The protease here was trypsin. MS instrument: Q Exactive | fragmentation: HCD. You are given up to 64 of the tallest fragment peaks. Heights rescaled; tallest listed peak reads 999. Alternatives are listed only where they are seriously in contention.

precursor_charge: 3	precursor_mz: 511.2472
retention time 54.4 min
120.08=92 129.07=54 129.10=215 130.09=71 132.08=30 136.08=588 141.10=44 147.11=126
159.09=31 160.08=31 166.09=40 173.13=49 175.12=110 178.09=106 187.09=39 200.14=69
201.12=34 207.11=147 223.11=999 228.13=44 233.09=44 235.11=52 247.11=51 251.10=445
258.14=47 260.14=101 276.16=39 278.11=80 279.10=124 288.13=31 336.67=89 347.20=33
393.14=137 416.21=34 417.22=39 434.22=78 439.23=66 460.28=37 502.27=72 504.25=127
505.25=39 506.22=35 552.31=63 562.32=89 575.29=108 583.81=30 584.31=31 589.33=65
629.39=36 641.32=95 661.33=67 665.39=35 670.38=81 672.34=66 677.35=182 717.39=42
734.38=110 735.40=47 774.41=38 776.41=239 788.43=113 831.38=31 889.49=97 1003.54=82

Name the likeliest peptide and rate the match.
{"SYDYNLVDKSAEK": 0.99}

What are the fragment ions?
147.11: y1 +K
434.22: y4 +SAE
562.32: y5 +K
677.35: y6 +D
776.41: y7 +V
889.49: y8 +L
1003.54: y9 +N
502.27: y9 2+
583.81: y10 2+ +Y
641.32: y11 2+ +D
251.10: b2 +SY
129.10: y1-H2O
130.09: y1-NH3
258.14: y2-H2O
416.21: y4-H2O
575.29: y10-NH3 2+
233.09: b2-H2O
223.11: a2
505.25: parent-H2O 3+
200.14: internal NL-CO
228.13: internal NL
278.11: internal YN
279.10: internal YD
393.14: internal DYN
506.22: internal DYNL
136.08: Y immonium
584.31: y10 2+ iso1